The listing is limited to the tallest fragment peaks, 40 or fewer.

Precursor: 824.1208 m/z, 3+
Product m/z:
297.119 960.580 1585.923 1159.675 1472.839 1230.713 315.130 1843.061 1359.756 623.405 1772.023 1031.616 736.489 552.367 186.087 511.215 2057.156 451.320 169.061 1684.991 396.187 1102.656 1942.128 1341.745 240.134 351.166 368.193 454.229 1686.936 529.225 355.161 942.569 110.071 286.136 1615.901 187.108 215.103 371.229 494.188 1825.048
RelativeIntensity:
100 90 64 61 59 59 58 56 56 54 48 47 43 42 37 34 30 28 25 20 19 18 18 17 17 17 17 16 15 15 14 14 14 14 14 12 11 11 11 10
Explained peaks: 110.071 -> immonium H; 169.061 -> b2-H2O; 186.087 -> GQ internal; 187.108 -> SV internal; 215.103 -> VD internal; 297.119 -> b3-H2O; 315.130 -> b3; 371.229 -> ASVL internal; 396.187 -> b4-H2O; 451.320 -> y1; 511.215 -> b5-H2O; 529.225 -> b5; 552.367 -> y2; 623.405 -> y3; 736.489 -> y4; 942.569 -> y6-H2O; 960.580 -> y6; 1031.616 -> y7; 1102.656 -> y8; 1159.675 -> y9; 1230.713 -> y10; 1341.745 -> y11-H2O; 1359.756 -> y11; 1472.839 -> y12; 1585.923 -> y13; 1684.991 -> y14; 1772.023 -> y15; 1825.048 -> y16-H2O; 1843.061 -> y16; 1942.128 -> y17; 2057.156 -> y18
Putative peptide: EGQVDVASVLLEAGAAHSLATK(tmtpro)
Probability correct: 99%
Modifications: a TMTpro tag on K22 | Chemical formula: C101[13C]7H181N27[15N]2O36 | Calculated monoisotopic mass: 2469.3400 Da | Observed mass: 2469.341 Da

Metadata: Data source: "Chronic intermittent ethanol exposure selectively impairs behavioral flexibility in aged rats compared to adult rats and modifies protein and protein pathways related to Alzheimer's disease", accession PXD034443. The sample was sourced from Rattus norvegicus. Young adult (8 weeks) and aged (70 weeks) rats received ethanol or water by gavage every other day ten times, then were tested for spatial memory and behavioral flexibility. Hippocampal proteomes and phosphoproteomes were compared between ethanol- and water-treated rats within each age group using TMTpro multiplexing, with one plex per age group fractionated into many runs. Conditions of this sample: material: hippocampus; time: young adult (8 weeks old at start); tmt mix: ethanol gavage and water gavage rats; fraction: 23. The proteins underwent trypsin digestion. Note that the instrument was Q Exactive HF.